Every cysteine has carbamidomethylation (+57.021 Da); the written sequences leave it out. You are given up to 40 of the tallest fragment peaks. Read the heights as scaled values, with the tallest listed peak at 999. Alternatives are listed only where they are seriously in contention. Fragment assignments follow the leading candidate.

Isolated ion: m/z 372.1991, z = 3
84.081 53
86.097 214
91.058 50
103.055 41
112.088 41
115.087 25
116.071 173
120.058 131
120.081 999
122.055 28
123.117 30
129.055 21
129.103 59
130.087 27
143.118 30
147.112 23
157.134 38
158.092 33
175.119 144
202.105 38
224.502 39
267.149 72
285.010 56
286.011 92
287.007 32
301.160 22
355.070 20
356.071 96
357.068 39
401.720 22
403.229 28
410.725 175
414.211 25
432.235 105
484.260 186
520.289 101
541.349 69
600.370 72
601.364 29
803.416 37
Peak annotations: y1 = 175.12; y4 = 520.29; y7^2 = 410.73; y8^2 = 484.26; y1-NH3 = 158.09; y7-NH3 = 803.42; y7-H2O^2 = 401.72; a2 = 267.15; internal GSR = 301.16; immonium R-NH3 = 112.09; immonium F = 120.08
Proposed sequence: FFGSRPFTR (prob. 99%)
Molecular formula: C53H75N15O12 | Error: +3.1 ppm | Intensity explained: 52% | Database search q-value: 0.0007 | Residues the ladder does not order: G3-R5, P6-T8

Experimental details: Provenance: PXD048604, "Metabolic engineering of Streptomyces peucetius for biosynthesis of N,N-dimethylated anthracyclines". Sample origin: Streptomyces peucetius subsp. caesius. Digest: trypsin. Which instrument and fragmentation? Q Exactive HF and HCD.